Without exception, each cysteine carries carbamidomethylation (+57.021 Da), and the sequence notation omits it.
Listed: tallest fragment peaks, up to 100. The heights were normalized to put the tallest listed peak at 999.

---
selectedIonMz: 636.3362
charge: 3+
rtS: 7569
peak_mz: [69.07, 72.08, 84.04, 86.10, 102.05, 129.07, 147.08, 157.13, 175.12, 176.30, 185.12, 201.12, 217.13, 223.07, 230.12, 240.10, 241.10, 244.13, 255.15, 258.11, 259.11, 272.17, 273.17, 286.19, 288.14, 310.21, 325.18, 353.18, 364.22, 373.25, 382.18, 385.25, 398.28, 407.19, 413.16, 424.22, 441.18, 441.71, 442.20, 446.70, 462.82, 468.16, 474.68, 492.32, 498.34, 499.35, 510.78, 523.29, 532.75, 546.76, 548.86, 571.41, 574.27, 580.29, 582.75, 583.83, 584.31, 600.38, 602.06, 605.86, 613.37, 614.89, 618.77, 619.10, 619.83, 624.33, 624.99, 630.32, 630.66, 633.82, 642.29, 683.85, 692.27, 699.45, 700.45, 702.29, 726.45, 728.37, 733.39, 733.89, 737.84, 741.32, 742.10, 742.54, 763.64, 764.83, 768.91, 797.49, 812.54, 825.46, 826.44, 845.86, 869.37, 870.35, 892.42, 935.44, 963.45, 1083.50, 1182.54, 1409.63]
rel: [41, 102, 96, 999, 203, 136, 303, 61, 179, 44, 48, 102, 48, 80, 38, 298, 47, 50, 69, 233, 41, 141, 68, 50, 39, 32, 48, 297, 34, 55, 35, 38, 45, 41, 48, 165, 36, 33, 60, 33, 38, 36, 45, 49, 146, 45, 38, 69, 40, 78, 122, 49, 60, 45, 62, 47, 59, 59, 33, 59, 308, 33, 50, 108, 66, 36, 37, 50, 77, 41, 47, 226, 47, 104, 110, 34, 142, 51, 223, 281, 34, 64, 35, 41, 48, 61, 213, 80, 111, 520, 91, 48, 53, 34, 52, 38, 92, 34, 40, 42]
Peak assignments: 175.12 [y1], 272.17 [y2], 385.25 [y3], 498.34 [y4], 613.37 [y5], 726.45 [y6], 797.49 [y7], 683.85 [y12++], 733.39 [y13++], 768.91 [y14++], 825.46 [y15++], 258.11 [b2], 1409.63 [b13], 255.15 [y2-NH3], 240.10 [b2-H2O], 353.18 [b3-H2O], 424.22 [b4-H2O], 523.29 [b5-H2O], 892.42 [b8-H2O], 963.45 [b9-H2O], 102.05 [a1], 630.66 [precursor-NH3+++], 223.07 [internal E[Cation:Na]A], 72.08 [immonium V], 84.04 [immonium E-H2O], 86.10 [immonium L/I], 733.89 [y13++ M+1]
Top hit: EQLAVEAFAEALDIIPR + a sodium ion in place of a proton (+21.982 Da) (site open)
Estimated probability: 90%
Observed mass: 1905.987 Da

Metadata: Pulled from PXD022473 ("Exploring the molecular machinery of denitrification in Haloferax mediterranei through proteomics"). Sample origin: Haloferax mediterranei ATCC 33500. Conditions of this sample: strain: R-4 (ATCC 33500); material: membrane fraction (detergent micelles); genotype: wild type; treatment: anaerobic with 50 mM nitrate (denitrifying); time: 6 days anaerobic incubation; medium: 20% salt water with 0.5% yeast extract; extract: Triton X-100 solubilised membrane proteins; method: reversed-phase peptide LC, positive ESI QTOF, Auto MS/MS. Peptides were generated by digestion with trypsin. Tandem mass spectra were obtained by CID.